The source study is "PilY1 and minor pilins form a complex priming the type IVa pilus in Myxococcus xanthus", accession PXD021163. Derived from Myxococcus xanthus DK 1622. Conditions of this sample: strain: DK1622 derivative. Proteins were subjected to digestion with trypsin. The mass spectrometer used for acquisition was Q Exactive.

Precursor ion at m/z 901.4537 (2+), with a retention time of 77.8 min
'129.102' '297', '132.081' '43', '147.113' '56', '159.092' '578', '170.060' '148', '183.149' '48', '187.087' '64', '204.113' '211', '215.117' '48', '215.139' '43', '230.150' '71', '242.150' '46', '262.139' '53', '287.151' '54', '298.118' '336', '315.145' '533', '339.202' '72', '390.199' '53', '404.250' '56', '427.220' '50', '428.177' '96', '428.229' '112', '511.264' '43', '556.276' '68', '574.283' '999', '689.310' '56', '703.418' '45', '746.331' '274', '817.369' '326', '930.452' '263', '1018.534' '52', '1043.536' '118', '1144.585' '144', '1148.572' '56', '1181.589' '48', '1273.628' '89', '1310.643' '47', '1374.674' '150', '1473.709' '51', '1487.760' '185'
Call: WQLTETLLAGDPSGADK (prob. 0.99)
Modified residues: none | Formula: C79H124N20O28 | Theoretical neutral mass: 1800.8894 Da | Explained intensity: 82% | Bonds covered: 13 of 16 | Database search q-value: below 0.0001 | Protein: 3-oxoacyl-(Acyl-carrier-protein) synthase (MXAN_0853, Q1DE09) | Organism: Myxococcus xanthus | Measured neutral mass: 1800.893 Da | Order taken from the database: W1-Q2, P12-S13, G14-A15
Peak annotations:
y1 147.113
y2 262.139
y4 390.199
y6 574.283
y7 689.310
y8 746.331
y9 817.369
y10 930.452
y11 1043.536
y12 1144.585
y13 1273.628
y14 1374.674
y15 1487.760
b2 315.145
b3 428.229
y1-H2O 129.102
y6-H2O 556.276
b2-NH3 298.118
b4-H2O 511.264
a2 287.151
internal LT 215.139
internal QL 242.150
internal PSGAD 428.177
immonium W 159.092